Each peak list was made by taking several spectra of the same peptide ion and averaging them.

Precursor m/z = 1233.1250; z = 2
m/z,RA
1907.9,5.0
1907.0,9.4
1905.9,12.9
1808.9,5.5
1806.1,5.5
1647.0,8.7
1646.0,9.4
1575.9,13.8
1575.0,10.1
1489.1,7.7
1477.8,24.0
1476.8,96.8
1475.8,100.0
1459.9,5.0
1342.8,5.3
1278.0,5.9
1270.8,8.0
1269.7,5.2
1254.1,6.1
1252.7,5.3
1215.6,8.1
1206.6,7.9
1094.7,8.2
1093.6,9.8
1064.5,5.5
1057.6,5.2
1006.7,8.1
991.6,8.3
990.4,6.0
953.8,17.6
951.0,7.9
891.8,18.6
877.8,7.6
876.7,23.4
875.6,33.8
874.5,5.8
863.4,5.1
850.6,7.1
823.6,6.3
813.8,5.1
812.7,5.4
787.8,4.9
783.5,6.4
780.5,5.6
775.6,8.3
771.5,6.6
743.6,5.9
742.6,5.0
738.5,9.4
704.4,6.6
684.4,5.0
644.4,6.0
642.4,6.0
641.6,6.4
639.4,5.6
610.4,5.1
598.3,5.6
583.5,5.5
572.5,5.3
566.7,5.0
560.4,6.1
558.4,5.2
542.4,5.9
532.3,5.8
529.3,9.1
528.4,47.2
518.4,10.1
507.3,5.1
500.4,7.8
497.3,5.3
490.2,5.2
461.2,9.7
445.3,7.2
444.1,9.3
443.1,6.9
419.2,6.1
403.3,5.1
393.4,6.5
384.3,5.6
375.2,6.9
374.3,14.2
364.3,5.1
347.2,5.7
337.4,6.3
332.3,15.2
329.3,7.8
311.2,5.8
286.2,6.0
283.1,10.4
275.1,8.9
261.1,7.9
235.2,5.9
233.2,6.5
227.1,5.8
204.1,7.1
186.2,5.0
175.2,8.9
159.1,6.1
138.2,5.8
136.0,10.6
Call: VNC[+57.0215]VSPYAVPTALSMPHLPQGAR (probable)
Modified residues: carbamidomethylation on C3
Elemental formula: C108H173N31O31S2
Theoretical neutral mass: 2464.2355 Da
Share of listed intensity explained: 50%
Cleavages seen: 13 of 22
Residues the ladder does not order: V1-C3, V4-S5, P10-A12, P16-H17, P19-A22
Peak assignments: 1475.8 y14 | 1476.8 y14 isotope | 528.4 y5 | 875.6 y8 | 876.7 y8 isotope | 953.8 y18(2+) | 374.3 b3 | 136.0 Y immonium | 1575.0 y15 | 1093.6 y10 | 738.5 y14(2+) | 1646.0 y16 | 529.3 y5 isotope | 175.2 y1 | 1647.0 y16 isotope | 1094.7 y10 isotope | 1006.7 y9 | 1206.6 y11 | 641.6 y6 | 823.6 y16(2+) | 560.4 b5 | 286.2 y3-17 | 990.4 b9 | 542.4 b5-18 | 532.3 a5 | 874.5 b8-17 | 1808.9 y17 | 863.4 a8 | 1459.9 b14 | 186.2 a2

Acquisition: Species sampled: Zea mays. Fragmentation method: HCD. Expect fragment mass errors of up to 0.5 m/z.